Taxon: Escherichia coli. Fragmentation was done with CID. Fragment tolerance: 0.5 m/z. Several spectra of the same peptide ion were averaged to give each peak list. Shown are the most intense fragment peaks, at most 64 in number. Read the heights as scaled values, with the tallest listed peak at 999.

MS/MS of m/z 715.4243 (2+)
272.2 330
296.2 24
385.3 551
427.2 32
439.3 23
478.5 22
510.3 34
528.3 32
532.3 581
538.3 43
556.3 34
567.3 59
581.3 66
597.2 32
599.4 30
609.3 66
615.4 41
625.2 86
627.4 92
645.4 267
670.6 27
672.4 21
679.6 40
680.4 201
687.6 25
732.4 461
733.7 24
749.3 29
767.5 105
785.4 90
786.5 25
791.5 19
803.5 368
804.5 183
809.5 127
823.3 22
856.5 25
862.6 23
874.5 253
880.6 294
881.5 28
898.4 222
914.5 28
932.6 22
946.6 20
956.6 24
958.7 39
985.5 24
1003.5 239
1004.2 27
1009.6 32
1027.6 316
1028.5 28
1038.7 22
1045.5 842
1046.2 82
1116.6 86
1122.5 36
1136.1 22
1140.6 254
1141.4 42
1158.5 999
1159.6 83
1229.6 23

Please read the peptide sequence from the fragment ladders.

Precursor neutral mass is 1428.834 Da (m/z 715.4243, charge state 2+).

We read the y series from the C-terminus, starting from water plus a proton (19.018):
y2 272.2: +253.2 = a gap consistent with P + R
y3 385.3: +113.1 = L/I
y4 532.3: +147.0 = F
y5 645.4: +113.1 = L/I
y6 732.4: +87.0 = S
y7 803.5: +71.1 = A
y8 874.5: +71.0 = A
y9 1003.5: +129.0 = E
y10 1116.6: +113.1 = L/I
y11 1229.6: +113.0 = L/I
Whole peptide (MH+) minus the last y ion: 200.2 = a gap consistent with A + E, or C + P, or L/I + S, or T + V

b series (read from the N-terminus; start 1.007, a proton):
b(n) 427.2: +426.2 = an unresolved gap
b(n) 556.3: +129.1 = E
b(n) 785.4: +229.1 = a gap consistent with D + N, or K/Q + T
b(n) 898.4: +113.0 = L/I
b(n) 1045.5: +147.1 = F
b(n) 1158.5: +113.0 = L/I
Whole peptide (MH+, less water) minus the last b ion: 253.3 = a gap consistent with P + R

Sequence with mass gaps: [200.2 Da]LLEAASLFL[253.2 Da]. Any L could be I.

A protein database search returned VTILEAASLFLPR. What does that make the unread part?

- VT: calculated 200.116, observed 200.2
- PR: calculated 253.154, observed 253.2
Its calculated mass is 1428.834 Da, and the precursor gives 1428.834.

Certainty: almost certain, 99%
Fragment ions:
272.2 → y2
296.2 → b3-H2O
385.3 → y3
427.2 → b4
528.3 → a5
532.3 → y4
538.3 → b5-H2O
556.3 → b5
599.4 → a6
609.3 → b6-H2O
615.4 → y11++
627.4 → b6 or y5-H2O
645.4 → y5
680.4 → b7-H2O
732.4 → y6
767.5 → b8-H2O
785.4 → b8
803.5 → y7
804.5 → y7 isotope
856.5 → y8-H2O
874.5 → y8
880.6 → b9-H2O
881.5 → b9-H2O isotope
898.4 → b9
985.5 → y9-H2O
1003.5 → y9
1027.6 → b10-H2O
1028.5 → b10-H2O isotope
1045.5 → b10
1116.6 → y10
1140.6 → b11-H2O
1141.4 → b11-H2O isotope
1158.5 → b11
1159.6 → b11 isotope
1229.6 → y11